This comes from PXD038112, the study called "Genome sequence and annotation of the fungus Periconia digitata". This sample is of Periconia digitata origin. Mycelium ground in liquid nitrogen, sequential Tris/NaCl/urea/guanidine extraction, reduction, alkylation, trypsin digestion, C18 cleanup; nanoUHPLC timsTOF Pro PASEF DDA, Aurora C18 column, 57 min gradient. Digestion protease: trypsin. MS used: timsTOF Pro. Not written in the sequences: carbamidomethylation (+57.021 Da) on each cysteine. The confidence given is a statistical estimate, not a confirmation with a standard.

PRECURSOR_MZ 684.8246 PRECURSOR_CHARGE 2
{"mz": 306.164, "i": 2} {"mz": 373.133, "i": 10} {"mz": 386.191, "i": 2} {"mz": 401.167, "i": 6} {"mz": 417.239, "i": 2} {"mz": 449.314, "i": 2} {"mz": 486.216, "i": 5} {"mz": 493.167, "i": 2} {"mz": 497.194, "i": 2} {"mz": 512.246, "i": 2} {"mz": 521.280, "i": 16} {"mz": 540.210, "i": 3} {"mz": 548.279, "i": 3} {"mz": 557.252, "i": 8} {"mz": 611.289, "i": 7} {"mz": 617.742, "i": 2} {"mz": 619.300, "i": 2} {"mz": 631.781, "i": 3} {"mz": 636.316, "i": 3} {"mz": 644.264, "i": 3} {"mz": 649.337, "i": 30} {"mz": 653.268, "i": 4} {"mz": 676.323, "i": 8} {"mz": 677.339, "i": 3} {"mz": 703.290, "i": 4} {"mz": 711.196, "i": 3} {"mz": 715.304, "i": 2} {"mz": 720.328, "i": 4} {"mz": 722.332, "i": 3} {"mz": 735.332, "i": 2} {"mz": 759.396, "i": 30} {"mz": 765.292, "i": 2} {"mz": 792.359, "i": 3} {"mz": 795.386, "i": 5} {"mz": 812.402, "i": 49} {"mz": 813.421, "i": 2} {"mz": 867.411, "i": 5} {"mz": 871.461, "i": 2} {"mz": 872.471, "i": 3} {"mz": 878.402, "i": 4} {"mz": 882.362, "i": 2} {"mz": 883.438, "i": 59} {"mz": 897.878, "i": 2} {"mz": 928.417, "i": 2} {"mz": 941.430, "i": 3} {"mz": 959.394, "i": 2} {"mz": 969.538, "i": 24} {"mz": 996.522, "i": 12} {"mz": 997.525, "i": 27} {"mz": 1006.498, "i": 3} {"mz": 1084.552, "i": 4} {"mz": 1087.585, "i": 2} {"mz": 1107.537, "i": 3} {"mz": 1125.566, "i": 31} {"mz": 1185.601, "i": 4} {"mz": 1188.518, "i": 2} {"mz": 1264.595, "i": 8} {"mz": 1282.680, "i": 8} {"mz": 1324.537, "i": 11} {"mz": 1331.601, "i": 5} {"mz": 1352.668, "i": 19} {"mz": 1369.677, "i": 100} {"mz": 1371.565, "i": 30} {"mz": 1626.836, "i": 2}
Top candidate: NEELAYQFAQR 99%
Calculated mass: 1367.6470 Da
Precursor mass error: -9.0 ppm
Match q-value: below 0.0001
From protein: HCP-like protein (PDIGIT_LOCUS11975, A0A9W4XNV8)
Protein positions: 454-464
Fragment assignments:
ion	m/z
y7	883.438
y6	812.402
y9	1125.566
y5	649.337
y4	521.280
y8	996.522
b3	373.133
b5	557.252
b4	486.216
b6-17	703.290
y10-17^2	619.300